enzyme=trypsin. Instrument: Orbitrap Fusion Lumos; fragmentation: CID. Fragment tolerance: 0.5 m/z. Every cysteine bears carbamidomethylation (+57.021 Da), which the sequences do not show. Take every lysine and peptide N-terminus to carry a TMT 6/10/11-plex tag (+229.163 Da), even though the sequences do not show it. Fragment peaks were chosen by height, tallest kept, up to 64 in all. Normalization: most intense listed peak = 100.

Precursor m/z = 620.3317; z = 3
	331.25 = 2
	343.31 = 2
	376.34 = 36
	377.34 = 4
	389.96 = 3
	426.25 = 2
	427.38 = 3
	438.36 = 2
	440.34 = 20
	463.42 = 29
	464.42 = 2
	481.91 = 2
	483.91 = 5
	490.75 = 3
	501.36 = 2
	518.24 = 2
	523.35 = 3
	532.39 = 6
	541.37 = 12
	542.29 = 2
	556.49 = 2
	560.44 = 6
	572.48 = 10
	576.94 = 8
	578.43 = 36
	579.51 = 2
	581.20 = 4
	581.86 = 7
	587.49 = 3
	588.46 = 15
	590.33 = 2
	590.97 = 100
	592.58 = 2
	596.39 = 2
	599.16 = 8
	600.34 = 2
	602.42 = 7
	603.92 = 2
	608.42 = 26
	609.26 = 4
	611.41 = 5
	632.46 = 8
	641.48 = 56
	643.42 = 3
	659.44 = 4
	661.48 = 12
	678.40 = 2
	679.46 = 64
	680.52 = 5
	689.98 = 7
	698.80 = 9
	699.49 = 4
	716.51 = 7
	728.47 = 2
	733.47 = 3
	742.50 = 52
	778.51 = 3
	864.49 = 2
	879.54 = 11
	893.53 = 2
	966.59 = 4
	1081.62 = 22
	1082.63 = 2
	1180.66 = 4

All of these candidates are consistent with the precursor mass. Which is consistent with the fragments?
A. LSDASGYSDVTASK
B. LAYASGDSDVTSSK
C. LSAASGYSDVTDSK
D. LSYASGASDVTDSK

C, namely LSAASGYSDVTDSK.

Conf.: very strong
Fragment assignments:
  343.31 b1
  376.34 y1
  377.34 y1 M+1
  440.34 b7^2
  463.42 y2
  464.42 y2 M+1
  483.91 b8^2
  490.75 y7^2
  501.36 b3
  532.39 b9-H2O^2
  541.37 b9^2
  560.44 y3-H2O
  572.48 b4 or y8^2
  578.43 y3
  579.51 y3 M+1
  590.97 b10^2
  641.48 b11^2 or b5-H2O
  659.44 b5
  661.48 y4-H2O
  679.46 y4
  680.52 y4 M+1
  698.80 b12^2
  716.51 b6
  733.47 b13-H2O^2
  742.50 b13^2
  778.51 y5
  879.54 b7
  893.53 y6
  966.59 b8
  1081.62 b9
  1082.63 b9 M+1
  1180.66 b10